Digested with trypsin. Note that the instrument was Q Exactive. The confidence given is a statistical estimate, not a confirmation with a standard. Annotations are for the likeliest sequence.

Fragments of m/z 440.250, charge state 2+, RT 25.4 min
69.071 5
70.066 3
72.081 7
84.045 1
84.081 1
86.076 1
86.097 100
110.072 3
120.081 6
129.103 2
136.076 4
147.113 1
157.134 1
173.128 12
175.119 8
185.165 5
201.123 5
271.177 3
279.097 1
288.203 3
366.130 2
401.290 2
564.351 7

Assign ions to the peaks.
175.119 -> y(1); 288.203 -> y(2); 401.290 -> y(3); 564.351 -> y(4); 201.123 -> b(2); 271.177 -> y(2)-NH3; 173.128 -> a(2); 279.097 -> int(DY); 366.130 -> int(SDY); 86.097 -> imm. L/I; 136.076 -> imm. Y

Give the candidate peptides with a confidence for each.
* ISDYLIR	95%

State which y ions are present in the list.
y1, y2, y3 and y4.

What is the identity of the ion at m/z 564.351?
m/z 564.351 represents y(4), namely the last 4 residues (YLIR), charge 1+.

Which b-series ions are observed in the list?
b2.

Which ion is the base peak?
Peak m/z 86.097 -> imm. L/I: the immonium ion of leucine or isoleucine.